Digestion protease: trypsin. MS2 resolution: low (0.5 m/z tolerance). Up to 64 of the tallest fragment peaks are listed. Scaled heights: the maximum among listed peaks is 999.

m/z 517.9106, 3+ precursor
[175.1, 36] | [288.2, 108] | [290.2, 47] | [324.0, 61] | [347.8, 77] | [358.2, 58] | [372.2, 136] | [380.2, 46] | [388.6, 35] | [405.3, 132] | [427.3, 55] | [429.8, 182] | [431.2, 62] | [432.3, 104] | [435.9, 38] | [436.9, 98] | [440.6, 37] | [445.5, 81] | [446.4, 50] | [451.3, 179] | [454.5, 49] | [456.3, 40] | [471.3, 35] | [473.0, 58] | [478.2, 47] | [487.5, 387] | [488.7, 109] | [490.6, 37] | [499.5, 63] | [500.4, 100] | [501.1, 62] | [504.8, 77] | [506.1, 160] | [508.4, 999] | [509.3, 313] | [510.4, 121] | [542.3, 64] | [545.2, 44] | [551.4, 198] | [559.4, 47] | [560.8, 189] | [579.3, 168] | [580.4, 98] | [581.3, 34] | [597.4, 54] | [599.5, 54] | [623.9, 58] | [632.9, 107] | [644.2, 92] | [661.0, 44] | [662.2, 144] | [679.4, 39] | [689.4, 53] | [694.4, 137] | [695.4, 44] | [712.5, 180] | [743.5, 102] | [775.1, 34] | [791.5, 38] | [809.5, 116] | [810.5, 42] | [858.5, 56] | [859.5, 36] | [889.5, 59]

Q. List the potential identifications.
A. SKESPDVDDAGYLR
Estimated probability: 99%

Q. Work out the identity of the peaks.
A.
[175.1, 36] y1+ | [288.2, 108] y2+ | [290.2, 47] unknown | [324.0, 61] unknown | [347.8, 77] unknown | [358.2, 58] unknown | [372.2, 136] b7++ | [380.2, 46] unknown | [388.6, 35] unknown | [405.3, 132] y7++ | [427.3, 55] unknown | [429.8, 182] b8++ | [431.2, 62] unknown | [432.3, 104] b4+ | [435.9, 38] unknown | [436.9, 98] unknown | [440.6, 37] unknown | [445.5, 81] unknown | [446.4, 50] unknown | [451.3, 179] y3+ | [454.5, 49] unknown | [456.3, 40] unknown | [471.3, 35] unknown | [473.0, 58] unknown | [478.2, 47] unknown | [487.5, 387] b9++ | [488.7, 109] unknown | [490.6, 37] unknown | [499.5, 63] unknown | [500.4, 100] unknown | [501.1, 62] unknown | [504.8, 77] unknown | [506.1, 160] unknown | [508.4, 999] y4+ | [509.3, 313] y4+ isotope | [510.4, 121] unknown | [542.3, 64] unknown | [545.2, 44] unknown | [551.4, 198] b11++ | [559.4, 47] unknown | [560.8, 189] y10++ | [579.3, 168] y5+ | [580.4, 98] unknown | [581.3, 34] unknown | [597.4, 54] unknown | [599.5, 54] unknown | [623.9, 58] unknown | [632.9, 107] b12++ | [644.2, 92] b6+ | [661.0, 44] unknown | [662.2, 144] unknown | [679.4, 39] unknown | [689.4, 53] b13++ | [694.4, 137] y6+ | [695.4, 44] y6+ isotope | [712.5, 180] unknown | [743.5, 102] b7+ | [775.1, 34] unknown | [791.5, 38] unknown | [809.5, 116] y7+ | [810.5, 42] y7+ isotope | [858.5, 56] b8+ | [859.5, 36] b8+ isotope | [889.5, 59] unknown

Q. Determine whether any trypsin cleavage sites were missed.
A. It contains 1, located after K2.

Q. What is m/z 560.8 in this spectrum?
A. At m/z 560.8 the ion is y10++, which denotes the last 10 residues (PDVDDAGYLR), charge 2+.

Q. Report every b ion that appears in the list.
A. b4, b6, b7, b8, b9, b11, b12 and b13.